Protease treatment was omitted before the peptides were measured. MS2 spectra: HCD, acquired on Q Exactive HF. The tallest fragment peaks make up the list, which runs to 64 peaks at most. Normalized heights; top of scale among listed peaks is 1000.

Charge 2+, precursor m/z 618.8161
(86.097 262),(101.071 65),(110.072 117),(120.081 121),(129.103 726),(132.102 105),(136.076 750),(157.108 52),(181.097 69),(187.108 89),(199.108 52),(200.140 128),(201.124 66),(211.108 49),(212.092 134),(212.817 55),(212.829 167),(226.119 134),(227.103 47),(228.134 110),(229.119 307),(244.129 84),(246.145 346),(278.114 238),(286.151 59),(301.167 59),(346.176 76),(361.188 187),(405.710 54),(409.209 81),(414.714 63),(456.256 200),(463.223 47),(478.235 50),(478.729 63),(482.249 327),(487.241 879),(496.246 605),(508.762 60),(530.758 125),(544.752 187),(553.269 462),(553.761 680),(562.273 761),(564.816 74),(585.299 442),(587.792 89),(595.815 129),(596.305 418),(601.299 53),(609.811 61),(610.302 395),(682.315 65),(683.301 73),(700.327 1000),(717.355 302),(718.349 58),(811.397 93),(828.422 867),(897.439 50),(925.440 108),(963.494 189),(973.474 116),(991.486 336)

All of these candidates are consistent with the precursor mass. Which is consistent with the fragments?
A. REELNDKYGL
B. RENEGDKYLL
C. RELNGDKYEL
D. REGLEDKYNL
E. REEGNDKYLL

D: REGLEDKYNL.

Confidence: confident
Labelled peaks: 132.102 (y1), 246.145 (y2), 409.209 (y3), 286.151 (b2), 456.256 (b4), 585.299 (b5), 700.327 (b6), 828.422 (b7), 414.714 (b7 2+), 991.486 (b8), 496.246 (b8 2+), 553.269 (b9 2+), 228.134 (y2-H2O), 229.119 (y2-NH3), 682.315 (b6-H2O), 683.301 (b6-NH3), 811.397 (b7-NH3), 405.710 (b7-H2O 2+), 973.474 (b8-H2O), 487.241 (b8-H2O 2+), 544.752 (b9-NH3 2+), 963.494 (a8), 609.811 (p-H2O 2+), 610.302 (p-NH3 2+), 244.129 (internal-DK), 278.114 (internal-YN), 86.097 (imm(L/I)), 136.076 (imm(Y))